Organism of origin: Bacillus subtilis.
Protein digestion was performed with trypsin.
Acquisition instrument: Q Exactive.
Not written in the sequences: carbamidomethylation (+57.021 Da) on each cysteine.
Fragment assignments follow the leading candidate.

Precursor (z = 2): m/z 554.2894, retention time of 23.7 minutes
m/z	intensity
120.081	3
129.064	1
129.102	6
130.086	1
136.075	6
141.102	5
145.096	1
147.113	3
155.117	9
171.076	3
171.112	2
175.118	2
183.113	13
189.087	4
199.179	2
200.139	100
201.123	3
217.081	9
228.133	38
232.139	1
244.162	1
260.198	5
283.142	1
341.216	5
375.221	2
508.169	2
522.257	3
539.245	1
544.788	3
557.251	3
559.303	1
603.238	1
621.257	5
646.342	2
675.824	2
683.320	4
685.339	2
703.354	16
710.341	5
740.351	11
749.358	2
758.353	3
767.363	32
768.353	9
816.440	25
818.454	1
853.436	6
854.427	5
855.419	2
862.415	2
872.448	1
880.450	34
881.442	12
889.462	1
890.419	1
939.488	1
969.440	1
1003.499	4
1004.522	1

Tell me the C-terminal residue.
K (lysine).

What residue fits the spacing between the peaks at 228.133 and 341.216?
The difference is 113.083, which corresponds to leucine or isoleucine (L/I), residue mass 113.084.

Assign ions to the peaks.
y1 +K (147.113) | y2 +L (260.198) | y3 +D (375.221) | y4 +M(ox) (522.257) | y6 +ST (710.341) | y7 +G (767.363) | y8 +I (880.450) | b2 +NI (228.133) | b3 +I (341.216) | y1-H2O (129.102) | y1-NH3 (130.086) | y6-CH4SO (646.342) | y7-H2O (749.358) | a2 (200.139) | int(ST-H2O) (171.076) | int(IG) (171.112) | int(ST) (189.087)

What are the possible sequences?
NIIGSTM(ox)DLK
How sure: 0.99

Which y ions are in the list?
y1, y2, y3, y4, y6, y7 and y8.

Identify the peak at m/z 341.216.
The ion b3 accounts for m/z 341.216: the first 3 residues (NII), charge 1+.